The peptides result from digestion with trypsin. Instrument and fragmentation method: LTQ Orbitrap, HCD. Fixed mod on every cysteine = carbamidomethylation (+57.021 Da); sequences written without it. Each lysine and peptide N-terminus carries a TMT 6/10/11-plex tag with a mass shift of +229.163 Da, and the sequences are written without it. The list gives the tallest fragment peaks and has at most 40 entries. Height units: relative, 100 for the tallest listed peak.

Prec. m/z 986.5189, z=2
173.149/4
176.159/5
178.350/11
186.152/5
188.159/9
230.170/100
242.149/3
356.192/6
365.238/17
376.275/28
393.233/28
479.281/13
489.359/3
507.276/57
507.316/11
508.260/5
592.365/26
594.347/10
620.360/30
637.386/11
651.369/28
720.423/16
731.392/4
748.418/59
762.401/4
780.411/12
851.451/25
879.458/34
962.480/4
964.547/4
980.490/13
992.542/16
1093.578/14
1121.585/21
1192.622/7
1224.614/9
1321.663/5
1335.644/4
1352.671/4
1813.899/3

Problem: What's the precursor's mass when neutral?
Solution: 1971.023 Da, i.e. (m/z − 1.00728) × 2.

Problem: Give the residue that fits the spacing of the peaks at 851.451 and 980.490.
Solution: gap=129.039; residue=glutamate (E); residue mass=129.043

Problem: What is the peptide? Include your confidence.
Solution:
* YNLQMLEAEGSMK (near certain, 99%)

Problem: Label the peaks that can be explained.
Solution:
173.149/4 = unassigned
176.159/5 = unassigned
178.350/11 = unassigned
186.152/5 = unassigned
188.159/9 = unassigned
230.170/100 = cleaved tag
242.149/3 = internal LQ
356.192/6 = internal NLQ
365.238/17 = a1
376.275/28 = y1
393.233/28 = b1
479.281/13 = a2
489.359/3 = unassigned
507.276/57 = b2
507.316/11 = y2
508.260/5 = unassigned
592.365/26 = a3
594.347/10 = y3
620.360/30 = b3
637.386/11 = unassigned
651.369/28 = y4
720.423/16 = a4
731.392/4 = b4-NH3
748.418/59 = b4
762.401/4 = y5-H2O
780.411/12 = y5
851.451/25 = y6
879.458/34 = b5
962.480/4 = y7-H2O
964.547/4 = a6
980.490/13 = y7
992.542/16 = b6
1093.578/14 = y8
1121.585/21 = b7
1192.622/7 = b8
1224.614/9 = y9
1321.663/5 = b9
1335.644/4 = y10-NH3
1352.671/4 = y10
1813.899/3 = unassigned

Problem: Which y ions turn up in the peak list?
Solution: y1, y2, y3, y4, y5, y6, y7, y8, y9 and y10.

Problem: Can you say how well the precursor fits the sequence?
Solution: The mass error is +1.1 ppm, as the calculated m/z is 986.5178.

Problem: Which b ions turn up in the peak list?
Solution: b1, b2, b3, b4, b5, b6, b7, b8 and b9.

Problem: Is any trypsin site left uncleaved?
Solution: Count: 0.